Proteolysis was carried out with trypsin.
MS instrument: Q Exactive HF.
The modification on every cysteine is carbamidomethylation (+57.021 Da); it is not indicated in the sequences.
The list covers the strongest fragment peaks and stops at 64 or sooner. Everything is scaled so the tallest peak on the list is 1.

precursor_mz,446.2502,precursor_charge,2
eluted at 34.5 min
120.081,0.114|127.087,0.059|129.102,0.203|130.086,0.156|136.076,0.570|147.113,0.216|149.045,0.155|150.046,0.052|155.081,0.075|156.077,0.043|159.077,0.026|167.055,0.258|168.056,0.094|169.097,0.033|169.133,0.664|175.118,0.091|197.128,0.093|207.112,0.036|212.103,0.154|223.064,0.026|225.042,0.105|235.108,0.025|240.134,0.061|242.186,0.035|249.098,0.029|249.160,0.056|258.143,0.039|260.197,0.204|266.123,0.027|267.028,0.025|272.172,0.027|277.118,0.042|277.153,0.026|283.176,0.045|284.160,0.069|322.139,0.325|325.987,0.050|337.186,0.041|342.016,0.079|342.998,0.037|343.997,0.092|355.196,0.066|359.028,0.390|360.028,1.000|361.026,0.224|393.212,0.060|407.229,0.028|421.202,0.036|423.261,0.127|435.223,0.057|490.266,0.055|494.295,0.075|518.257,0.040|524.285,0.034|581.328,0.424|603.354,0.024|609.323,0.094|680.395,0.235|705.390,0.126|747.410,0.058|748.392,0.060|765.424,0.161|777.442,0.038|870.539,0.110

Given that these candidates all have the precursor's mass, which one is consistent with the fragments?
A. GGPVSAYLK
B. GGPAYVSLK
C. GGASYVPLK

Result: A, GGPVSAYLK. Ion types: b and y; matched: 8 for A, 5 for B and 3 for C.

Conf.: 99%
Interpreted peaks: 136.076 = imm. Y, 581.328 = y5, 322.139 = internal-SAY, 680.395 = y6, 147.113 = y1, 260.197 = y2, 129.102 = y1-18, 130.086 = y1-17, 212.103 = b3, 423.261 = y3, 494.295 = y4, 284.160 = internal-PVS, 355.196 = internal-PVSA, 240.134 = internal-VSA-18, 435.223 = internal-SAYL, 518.257 = internal-PVSAY, 258.143 = internal-VSA, 777.442 = y7, 242.186 = y2-18